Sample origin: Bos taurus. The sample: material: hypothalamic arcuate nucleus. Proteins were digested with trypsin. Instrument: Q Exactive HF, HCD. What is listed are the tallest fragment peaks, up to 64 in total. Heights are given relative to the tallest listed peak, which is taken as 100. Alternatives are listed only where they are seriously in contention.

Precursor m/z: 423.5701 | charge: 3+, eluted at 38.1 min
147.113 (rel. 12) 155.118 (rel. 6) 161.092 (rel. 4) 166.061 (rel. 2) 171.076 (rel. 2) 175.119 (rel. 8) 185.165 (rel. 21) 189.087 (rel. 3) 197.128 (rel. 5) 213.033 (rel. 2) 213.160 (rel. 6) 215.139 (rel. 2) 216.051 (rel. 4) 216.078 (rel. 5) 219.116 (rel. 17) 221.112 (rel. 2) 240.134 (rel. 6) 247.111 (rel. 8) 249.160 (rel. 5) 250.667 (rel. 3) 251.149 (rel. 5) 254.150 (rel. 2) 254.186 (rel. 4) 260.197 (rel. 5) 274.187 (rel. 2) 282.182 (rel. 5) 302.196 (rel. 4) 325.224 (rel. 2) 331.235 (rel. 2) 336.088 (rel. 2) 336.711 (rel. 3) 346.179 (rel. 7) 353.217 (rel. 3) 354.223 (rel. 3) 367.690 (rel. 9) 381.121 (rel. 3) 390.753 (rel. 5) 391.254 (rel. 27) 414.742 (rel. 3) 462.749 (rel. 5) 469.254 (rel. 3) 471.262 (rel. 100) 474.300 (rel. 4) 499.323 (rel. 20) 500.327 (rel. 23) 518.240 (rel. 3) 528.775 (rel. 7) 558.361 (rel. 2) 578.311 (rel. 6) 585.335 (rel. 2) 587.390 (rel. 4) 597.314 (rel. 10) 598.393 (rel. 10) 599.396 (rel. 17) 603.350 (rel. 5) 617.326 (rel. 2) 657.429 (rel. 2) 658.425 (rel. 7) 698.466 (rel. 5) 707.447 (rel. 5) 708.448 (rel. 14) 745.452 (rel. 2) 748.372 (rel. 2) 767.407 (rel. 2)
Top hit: LVDPGDREVLR - high
PTMs: none
Theoretical neutral mass: 1267.6884 Da
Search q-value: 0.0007
Protein match: Phospholipid scramblase (PLSCR3, Q1RMW0)
Order not shown by the fragments: P4-D6, R7-L10
Matched peaks:
147.113 (rel. 12) [n/a] 155.118 (rel. 6) [n/a] 161.092 (rel. 4) [n/a] 166.061 (rel. 2) [n/a] 171.076 (rel. 2) [n/a] 175.119 (rel. 8) [y1] 185.165 (rel. 21) [a2] 189.087 (rel. 3) [n/a] 197.128 (rel. 5) [n/a] 213.033 (rel. 2) [n/a] 213.160 (rel. 6) [b2] 215.139 (rel. 2) [n/a] 216.051 (rel. 4) [n/a] 216.078 (rel. 5) [n/a] 219.116 (rel. 17) [n/a] 221.112 (rel. 2) [n/a] 240.134 (rel. 6) [n/a] 247.111 (rel. 8) [n/a] 249.160 (rel. 5) [n/a] 250.667 (rel. 3) [n/a] 251.149 (rel. 5) [n/a] 254.150 (rel. 2) [n/a] 254.186 (rel. 4) [n/a] 260.197 (rel. 5) [n/a] 274.187 (rel. 2) [n/a] 282.182 (rel. 5) [n/a] 302.196 (rel. 4) [n/a] 325.224 (rel. 2) [n/a] 331.235 (rel. 2) [n/a] 336.088 (rel. 2) [n/a] 336.711 (rel. 3) [y5(2+)] 346.179 (rel. 7) [n/a] 353.217 (rel. 3) [n/a] 354.223 (rel. 3) [n/a] 367.690 (rel. 9) [n/a] 381.121 (rel. 3) [n/a] 390.753 (rel. 5) [n/a] 391.254 (rel. 27) [n/a] 414.742 (rel. 3) [n/a] 462.749 (rel. 5) [y8-17(2+)] 469.254 (rel. 3) [n/a] 471.262 (rel. 100) [y8(2+)] 474.300 (rel. 4) [n/a] 499.323 (rel. 20) [n/a] 500.327 (rel. 23) [n/a] 518.240 (rel. 3) [n/a] 528.775 (rel. 7) [y9(2+)] 558.361 (rel. 2) [n/a] 578.311 (rel. 6) [y10(2+)] 585.335 (rel. 2) [n/a] 587.390 (rel. 4) [n/a] 597.314 (rel. 10) [n/a] 598.393 (rel. 10) [n/a] 599.396 (rel. 17) [n/a] 603.350 (rel. 5) [n/a] 617.326 (rel. 2) [n/a] 657.429 (rel. 2) [n/a] 658.425 (rel. 7) [n/a] 698.466 (rel. 5) [n/a] 707.447 (rel. 5) [n/a] 708.448 (rel. 14) [n/a] 745.452 (rel. 2) [n/a] 748.372 (rel. 2) [n/a] 767.407 (rel. 2) [n/a]
Another precursor seems to contribute: M(ox)VVPAALK, charge 2, m/z 422.75; its peaks: 147.113 = y1 | 247.111 = b2 | 260.197 = y2 | 331.235 = y3 | 346.179 = b3 | 499.323 = y5 | 598.393 = y6